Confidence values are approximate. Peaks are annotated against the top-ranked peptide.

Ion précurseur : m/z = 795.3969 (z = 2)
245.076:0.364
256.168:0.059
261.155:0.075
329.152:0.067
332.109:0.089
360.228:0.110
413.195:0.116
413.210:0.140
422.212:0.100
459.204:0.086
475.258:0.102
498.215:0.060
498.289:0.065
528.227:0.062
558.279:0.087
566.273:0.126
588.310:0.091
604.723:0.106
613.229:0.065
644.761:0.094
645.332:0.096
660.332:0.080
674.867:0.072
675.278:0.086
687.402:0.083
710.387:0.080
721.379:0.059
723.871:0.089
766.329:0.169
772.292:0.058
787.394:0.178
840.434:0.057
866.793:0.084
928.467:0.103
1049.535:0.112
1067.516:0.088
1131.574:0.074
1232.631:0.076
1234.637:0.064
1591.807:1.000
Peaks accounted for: y2 (261.155); y3 (360.228); y4 (475.258); y6 (687.402); y10 (1131.574); y11 (1232.631); b2 (245.076); b4 (459.204); b6 (675.278); b5-H2O (528.227); b7-H2O (772.292); int(SED) (332.109)
Proposed peptide: DELTSEDLLVDVNK 99%
Elemental formula: C67H112N16O28 | Calculated monoisotopic mass: 1588.7832 Da | Mass error: -2.5 ppm | Bond coverage: 8 of 13 | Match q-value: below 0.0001 | Protein: Tricalbin-2 (TCB2, P48231) | Residues: 70-83

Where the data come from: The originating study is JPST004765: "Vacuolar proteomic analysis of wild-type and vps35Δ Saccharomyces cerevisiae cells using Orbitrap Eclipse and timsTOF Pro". Sample: Saccharomyces cerevisiae. Sample conditions: strain: BY4741; material: isolated vacuoles; genotype: wild type; time: stationary phase. Protein cleavage by trypsin.